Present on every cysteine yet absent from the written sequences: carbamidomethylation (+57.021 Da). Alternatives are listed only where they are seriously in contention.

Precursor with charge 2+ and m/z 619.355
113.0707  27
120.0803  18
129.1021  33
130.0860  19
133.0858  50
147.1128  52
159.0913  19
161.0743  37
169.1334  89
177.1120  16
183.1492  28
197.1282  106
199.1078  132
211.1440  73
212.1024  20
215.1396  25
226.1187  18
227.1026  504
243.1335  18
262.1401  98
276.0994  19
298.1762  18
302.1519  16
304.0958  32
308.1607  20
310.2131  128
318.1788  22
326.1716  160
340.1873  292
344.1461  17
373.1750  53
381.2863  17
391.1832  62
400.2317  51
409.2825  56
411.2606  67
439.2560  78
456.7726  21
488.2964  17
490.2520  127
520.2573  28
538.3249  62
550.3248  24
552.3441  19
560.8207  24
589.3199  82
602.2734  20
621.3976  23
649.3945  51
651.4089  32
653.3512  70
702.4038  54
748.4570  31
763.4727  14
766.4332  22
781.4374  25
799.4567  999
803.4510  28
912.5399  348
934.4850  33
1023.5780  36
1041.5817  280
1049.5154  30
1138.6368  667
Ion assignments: 129.1021 y1-H2O | 130.0860 y1-NH3 | 147.1128 y1 | 169.1334 a2 | 183.1492 internal-LP-CO | 197.1282 b2 | 199.1078 internal-PE-CO | 211.1440 internal-LP | 215.1396 internal-EL-CO | 227.1026 internal-PE | 243.1335 internal-EL | 262.1401 y2 | 298.1762 a3 | 308.1607 b3-H2O | 310.2131 internal-PLV | 326.1716 b3 | 340.1873 internal-PEL | 344.1461 internal-VED | 373.1750 y3-H2O | 391.1832 y3 | 400.2317 y7(2+) | 409.2825 internal-PLVV | 411.2606 a4 | 439.2560 b4 | 456.7726 y8(2+) | 490.2520 y4 | 538.3249 internal-PLVVE | 550.3248 internal-PELPL | 560.8207 y10-H2O(2+) | 589.3199 y5 | 621.3976 a6 | 649.3945 b6 | 653.3512 internal-PLVVED | 702.4038 y6 | 748.4570 b7 | 799.4567 y7 | 912.5399 y8 | 1023.5780 y9-H2O | 1041.5817 y9 | 1138.6368 y10
Potential peptides:
#1 VPELPLVVEDK, probability 99%
Elemental formula: C57H96N12O18 | Share of listed intensity explained: 90% | Cleavages seen: 10 of 10 | Measured neutral mass: 1236.695 Da

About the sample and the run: Derived from Mus musculus. Mouse spermatogonial stem cells were differentiated in vitro for 48 h by co-culture with testicular somatic cells, and lysates were used for pull-down with biotinylated histone H3 peptides. Unmodified H3, H3K9me2 and H3S10ph peptide baits (three replicates each) were compared to identify modification-specific binding proteins. Protein cleavage by trypsin. Instrument for these spectra: Orbitrap Fusion Lumos. Peaks come from MaxQuant's processed lists, in which most multiply charged fragments are given as 1+.